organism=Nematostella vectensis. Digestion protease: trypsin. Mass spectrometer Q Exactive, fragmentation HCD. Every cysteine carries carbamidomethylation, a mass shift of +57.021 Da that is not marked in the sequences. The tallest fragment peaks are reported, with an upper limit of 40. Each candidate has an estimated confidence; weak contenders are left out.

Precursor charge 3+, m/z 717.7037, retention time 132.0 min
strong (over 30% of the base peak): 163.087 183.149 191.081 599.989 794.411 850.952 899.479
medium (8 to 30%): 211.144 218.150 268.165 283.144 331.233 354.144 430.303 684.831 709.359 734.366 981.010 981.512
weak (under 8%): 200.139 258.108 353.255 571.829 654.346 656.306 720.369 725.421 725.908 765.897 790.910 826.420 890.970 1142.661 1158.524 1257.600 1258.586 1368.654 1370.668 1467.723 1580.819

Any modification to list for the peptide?
Yes; carbamylation on the N-terminus.

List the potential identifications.
[Carbamyl]-FYPLGLCDAIRNEEVLAK
Estimated confidence: high

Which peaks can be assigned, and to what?
y(16)^2 899.479 | y(14)^2 794.411 | a(1) 163.087 | y(16)^3 599.989 | b(1) 191.081 | internal PL-28 183.149 | y(15)^2 850.952 | y(2) 218.150 | y(3) 331.233 | internal PL 211.144 | internal PLG 268.165 | y(12)^2 709.359 | b(2) 354.144 | y(17)^2 isotope 981.512 | y(4) 430.303 | y(17)^2 981.010 | y(13)^2 765.897 | y(10)^2 571.829 | y(17)^3 654.346 | internal PLGLCD 656.306 | y(2)-18 200.139 | y(16)-17^2 890.970 | y(10) 1142.661